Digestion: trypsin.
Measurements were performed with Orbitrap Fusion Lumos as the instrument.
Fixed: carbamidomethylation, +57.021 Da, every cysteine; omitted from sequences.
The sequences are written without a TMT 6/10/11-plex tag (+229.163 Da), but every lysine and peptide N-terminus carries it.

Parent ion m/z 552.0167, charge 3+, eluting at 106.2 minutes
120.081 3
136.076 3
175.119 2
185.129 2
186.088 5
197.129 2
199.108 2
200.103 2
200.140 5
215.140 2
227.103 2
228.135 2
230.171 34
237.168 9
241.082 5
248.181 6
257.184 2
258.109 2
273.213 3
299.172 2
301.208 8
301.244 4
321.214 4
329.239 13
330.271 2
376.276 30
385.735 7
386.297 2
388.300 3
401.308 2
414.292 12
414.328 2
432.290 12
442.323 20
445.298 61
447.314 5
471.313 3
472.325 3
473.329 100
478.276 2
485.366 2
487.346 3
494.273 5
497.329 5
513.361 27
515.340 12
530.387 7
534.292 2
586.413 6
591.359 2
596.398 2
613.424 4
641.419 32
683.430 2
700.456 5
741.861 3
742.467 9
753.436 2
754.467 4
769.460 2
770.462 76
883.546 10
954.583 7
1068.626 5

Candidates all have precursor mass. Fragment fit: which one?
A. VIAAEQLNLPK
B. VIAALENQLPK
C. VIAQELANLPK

Option: C; peptide: VIAQELANLPK. The b and y ions that match come to 10 for A, 8 for B and 13 for C.

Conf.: 99%
Peaks accounted for:
- internal IA, 185.13
- internal AN, 186.09
- internal AQ, 200.10
- internal NL-CO, 200.14
- internal NL, 228.14
- whole tag, 230.17
- y2++, 237.17
- internal QE, 258.11
- internal LAN, 299.17
- a1, 301.24
- b1, 329.24
- y1, 376.28
- a2, 414.33
- b2, 442.32
- y2, 473.33
- a3, 485.37
- b3, 513.36
- y3, 586.41
- a4, 613.42
- b4, 641.42
- y4-NH3, 683.43
- y4, 700.46
- a5, 742.47
- b5-NH3, 753.44
- y5-NH3, 754.47
- b5, 770.46
- b6, 883.55
- b7, 954.58
- b8, 1068.63